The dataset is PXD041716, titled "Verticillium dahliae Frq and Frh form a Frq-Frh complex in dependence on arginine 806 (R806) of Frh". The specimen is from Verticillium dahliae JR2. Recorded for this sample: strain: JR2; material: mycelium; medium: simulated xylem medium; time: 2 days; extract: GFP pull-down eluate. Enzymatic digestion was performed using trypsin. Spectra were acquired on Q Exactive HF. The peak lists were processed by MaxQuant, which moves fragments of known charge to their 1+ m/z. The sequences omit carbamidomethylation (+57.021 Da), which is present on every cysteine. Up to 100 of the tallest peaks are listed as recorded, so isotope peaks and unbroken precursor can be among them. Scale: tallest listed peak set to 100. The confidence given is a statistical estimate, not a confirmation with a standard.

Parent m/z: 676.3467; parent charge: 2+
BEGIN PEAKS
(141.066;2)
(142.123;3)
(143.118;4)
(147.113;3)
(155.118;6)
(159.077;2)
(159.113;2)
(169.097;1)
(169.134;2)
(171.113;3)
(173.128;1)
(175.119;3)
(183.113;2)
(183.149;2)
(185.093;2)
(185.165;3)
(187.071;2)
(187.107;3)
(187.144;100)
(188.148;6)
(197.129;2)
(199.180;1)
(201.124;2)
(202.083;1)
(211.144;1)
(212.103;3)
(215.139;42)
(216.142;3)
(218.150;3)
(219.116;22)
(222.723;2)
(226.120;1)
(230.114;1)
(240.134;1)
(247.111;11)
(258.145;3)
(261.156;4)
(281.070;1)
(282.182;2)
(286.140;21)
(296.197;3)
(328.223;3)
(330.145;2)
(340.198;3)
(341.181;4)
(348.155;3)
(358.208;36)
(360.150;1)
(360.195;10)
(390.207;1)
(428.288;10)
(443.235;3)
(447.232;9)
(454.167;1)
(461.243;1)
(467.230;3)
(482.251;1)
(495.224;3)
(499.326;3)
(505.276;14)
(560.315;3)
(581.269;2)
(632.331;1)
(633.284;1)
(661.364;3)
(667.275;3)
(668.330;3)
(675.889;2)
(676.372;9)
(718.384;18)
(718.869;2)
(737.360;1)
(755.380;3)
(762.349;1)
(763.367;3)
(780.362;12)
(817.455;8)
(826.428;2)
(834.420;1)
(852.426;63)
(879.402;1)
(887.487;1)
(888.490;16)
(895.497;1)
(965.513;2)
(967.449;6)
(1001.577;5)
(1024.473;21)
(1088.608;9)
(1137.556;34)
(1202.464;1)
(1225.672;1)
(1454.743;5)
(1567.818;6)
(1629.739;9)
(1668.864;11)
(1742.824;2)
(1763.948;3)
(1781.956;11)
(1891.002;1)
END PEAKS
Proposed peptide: TILGDPSYFPNK (99%)
PTMs: none; Elemental formula: C63H94N14O19; Precursor mass error: -2.3 ppm; Species: Verticillium dahliae; Residues the ladder does not order: T1-I2, P6-Y8
Matched peaks: 147.113 y1, 261.156 y2, 358.208 y3, 505.276 y4, 852.426 y7, 967.449 y8, 1024.473 y9, 1137.556 y10, 215.139 b2, 328.223 b3, 340.198 y3-H2O, 341.181 y3-NH3, 737.360 y6-H2O, 834.420 y7-H2O, 197.129 b2-H2O, 187.144 a2, 143.118 LG-CO internal, 171.113 LG internal, 185.093 PS internal, 212.103 PN internal, 286.140 LGD internal, 330.145 PSY-H2O internal, 348.155 PSY internal, 495.224 PSYF internal, 188.148 a2 M+1, 216.142 b2 M+1